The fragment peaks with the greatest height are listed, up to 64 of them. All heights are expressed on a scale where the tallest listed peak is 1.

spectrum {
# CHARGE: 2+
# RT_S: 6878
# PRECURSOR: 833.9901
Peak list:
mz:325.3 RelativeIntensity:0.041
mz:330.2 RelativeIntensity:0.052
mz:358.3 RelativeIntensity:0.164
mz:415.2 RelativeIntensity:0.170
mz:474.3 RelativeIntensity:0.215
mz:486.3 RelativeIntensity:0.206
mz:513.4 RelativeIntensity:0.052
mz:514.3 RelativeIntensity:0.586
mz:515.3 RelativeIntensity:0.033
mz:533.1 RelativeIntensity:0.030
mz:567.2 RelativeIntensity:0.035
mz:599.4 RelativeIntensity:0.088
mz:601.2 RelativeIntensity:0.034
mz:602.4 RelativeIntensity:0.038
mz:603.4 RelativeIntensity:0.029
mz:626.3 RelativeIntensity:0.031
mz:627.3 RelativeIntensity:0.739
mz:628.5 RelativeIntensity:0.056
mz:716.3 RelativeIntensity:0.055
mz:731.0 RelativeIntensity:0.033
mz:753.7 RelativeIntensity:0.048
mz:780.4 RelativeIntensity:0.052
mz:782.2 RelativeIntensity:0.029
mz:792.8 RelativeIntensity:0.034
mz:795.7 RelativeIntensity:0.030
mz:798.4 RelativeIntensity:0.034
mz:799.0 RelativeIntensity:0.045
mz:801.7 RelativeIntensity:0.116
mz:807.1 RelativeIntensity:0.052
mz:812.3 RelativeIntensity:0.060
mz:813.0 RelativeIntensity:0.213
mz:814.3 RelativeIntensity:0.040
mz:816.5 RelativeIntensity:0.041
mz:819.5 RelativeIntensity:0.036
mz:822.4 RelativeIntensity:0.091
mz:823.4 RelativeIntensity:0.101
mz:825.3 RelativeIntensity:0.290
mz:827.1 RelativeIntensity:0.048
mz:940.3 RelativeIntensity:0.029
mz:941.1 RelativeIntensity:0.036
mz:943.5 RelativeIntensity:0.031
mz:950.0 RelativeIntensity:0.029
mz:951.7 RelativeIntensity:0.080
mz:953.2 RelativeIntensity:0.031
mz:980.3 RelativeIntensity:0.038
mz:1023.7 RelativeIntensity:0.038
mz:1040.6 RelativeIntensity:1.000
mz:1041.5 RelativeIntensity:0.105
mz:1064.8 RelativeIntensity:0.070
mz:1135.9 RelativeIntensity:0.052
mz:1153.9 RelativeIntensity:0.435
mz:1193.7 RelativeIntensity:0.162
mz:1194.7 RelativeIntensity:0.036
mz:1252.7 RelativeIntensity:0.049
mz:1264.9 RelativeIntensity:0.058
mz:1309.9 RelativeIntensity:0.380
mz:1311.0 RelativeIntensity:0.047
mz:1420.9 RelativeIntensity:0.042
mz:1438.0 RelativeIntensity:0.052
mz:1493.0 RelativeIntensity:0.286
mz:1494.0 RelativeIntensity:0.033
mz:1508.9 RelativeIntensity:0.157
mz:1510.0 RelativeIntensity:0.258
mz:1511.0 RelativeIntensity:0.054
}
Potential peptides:
1) [+229.1629]-QGVIPVQLEAIDR: almost certain
Modifications: a TMT 6/10/11-plex tag on the N-terminus | Chemical formula: C71[13C]4H128N19[15N]O22 | Precursor error: +2.4 ppm | Bonds covered: 11 of 12 | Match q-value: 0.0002 | Protein match: PAS domain S-box protein (PAPYR_1719, A0ABQ8UV55) | Position in protein: 152-164 | Organism: Paratrimastix pyriformis | Neutral mass: 1665.966 Da | Stretches of unproven order: I11-D12
What each peak is: 1040.6 y9, 627.3 b4, 514.3 b3, 1153.9 y10, 1309.9 y12, 825.3 prec-H2O++, 1493.0 b12, 474.3 y4, 486.3 a3, 415.2 b2, 358.3 b1, 1193.7 b9, 1041.5 y9 M+1, 823.4 b6, 599.4 a4, 951.7 b7, 1064.8 b8, 1264.9 b10, 628.5 b4 M+1, 716.3 y6, 330.2 a1, 1252.7 y11, 1311.0 y12 M+1, 1023.7 y9-NH3, 1194.7 b9 M+1, 515.3 b3 M+1, 1494.0 b12 M+1, 943.5 y8

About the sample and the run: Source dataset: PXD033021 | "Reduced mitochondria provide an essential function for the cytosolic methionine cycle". The analysed material came from Paratrimastix pyriformis. Experimental condition: material: cells; tmt channels: differential centrifugation subcellular fractions (LOPIT). Protein cleavage by trypsin. The measurements used Orbitrap Fusion as the mass spectrometer and CID for fragmentation. Fragment masses are of low resolution, good to about 0.5 m/z.